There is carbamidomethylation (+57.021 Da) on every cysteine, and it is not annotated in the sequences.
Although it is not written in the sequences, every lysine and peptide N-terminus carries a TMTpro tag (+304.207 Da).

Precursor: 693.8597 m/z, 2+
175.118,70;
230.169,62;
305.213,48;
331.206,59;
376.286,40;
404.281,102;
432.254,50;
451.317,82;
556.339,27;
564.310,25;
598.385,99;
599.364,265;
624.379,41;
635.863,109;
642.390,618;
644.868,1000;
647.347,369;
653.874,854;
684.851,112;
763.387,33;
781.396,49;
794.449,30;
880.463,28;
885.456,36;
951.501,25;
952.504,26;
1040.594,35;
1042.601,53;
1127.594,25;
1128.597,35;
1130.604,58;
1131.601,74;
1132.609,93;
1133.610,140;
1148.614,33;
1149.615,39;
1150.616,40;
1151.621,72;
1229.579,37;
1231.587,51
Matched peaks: 175.118 [y1 +R] | 331.206 [y3 +GV] | 432.254 [y4 +T] | 642.390 [y6 +PL] | 404.281 [b1 +V] | 564.310 [b2 +C] | 624.379 [y6-H2O] | 885.456 [y8-H3PO4] | 647.347 [b3-H3PO4] | 376.286 [a1] | 644.868 [prec-H3PO4++] | 684.851 [prec-H2O++] | 305.213 [whole tag]
Candidates, best first:
- VCT[+79.9663]PLTGVR | 99%
Mods: phosphorylation on T3
Formula: C50[13C]7H101N14[15N]2O19PS
Error: -1.0 ppm
Intensity explained: 51%
Cleavages seen: 6 of 8
Neutral mass: 1385.705 Da
Residues whose order the peaks leave open: P4-L5, G7-V8

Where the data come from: Phosphoproteomics runs (pSer/pThr/pTyr) of TMT-labelled multiplexed samples, acquired in several TMT batches, each fractionated before LC-MS. Experimental condition: fraction: 1. Protein cleavage by trypsin. Ion dissociation was performed by HCD.